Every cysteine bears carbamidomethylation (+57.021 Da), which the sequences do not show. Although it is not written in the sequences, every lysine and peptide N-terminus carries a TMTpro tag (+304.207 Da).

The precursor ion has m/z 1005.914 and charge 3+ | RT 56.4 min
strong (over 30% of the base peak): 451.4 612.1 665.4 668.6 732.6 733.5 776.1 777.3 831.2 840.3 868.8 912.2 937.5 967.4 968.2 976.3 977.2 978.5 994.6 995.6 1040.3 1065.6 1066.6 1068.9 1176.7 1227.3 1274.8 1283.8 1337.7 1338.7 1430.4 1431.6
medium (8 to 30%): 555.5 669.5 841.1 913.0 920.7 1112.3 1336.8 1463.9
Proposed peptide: KTAAELLQSQGSQAGGSQTLK - 0.99
Modifications: only the fixed ones
Molecular formula: C111[13C]21H226N30[15N]6O42
Calculated mass: 3014.7182 Da
Intensity explained: 58%
Cleavages seen: 15 of 20
From protein: Septin-6 (SEPTIN6, Q14141)
Protein positions: 400-420
Order not fixed by the main ion series: K1-E5, T19-L20
Labelled peaks:
451.4: y(1)
555.5: b(5)(2+)
612.1: b(6)(2+)
665.4: y(3)
668.6: b(7)(2+)
732.6: b(8)(2+)
776.1: b(9)(2+)
840.3: b(10)(2+)
868.8: b(11)(2+)
912.2: b(12)(2+)
937.5: y(6)
976.3: b(13)(2+)
994.6: y(7)
995.6: y(7) iso1
1040.3: b(15)(2+)
1065.6: y(8)
1068.9: b(16)(2+)
1112.3: b(17)(2+)
1337.7: y(11)
1338.7: y(11) iso1
1463.9: b(8)

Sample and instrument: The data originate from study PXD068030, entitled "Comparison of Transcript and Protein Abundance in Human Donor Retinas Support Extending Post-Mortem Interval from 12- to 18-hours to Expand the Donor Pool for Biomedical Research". Species sampled: Homo sapiens. Conditions of this sample: material: retina (macular punch inferior to fovea); mixed in multiplex: post-mortem interval 12 h and 18 h, 7 donors; fraction: high pH fraction 32% acetonitrile. Protein digestion was performed with trypsin. Mass spectrometer: Orbitrap Eclipse. Fragmentation method: CID. Fragment masses are of low resolution, good to about 0.5 m/z.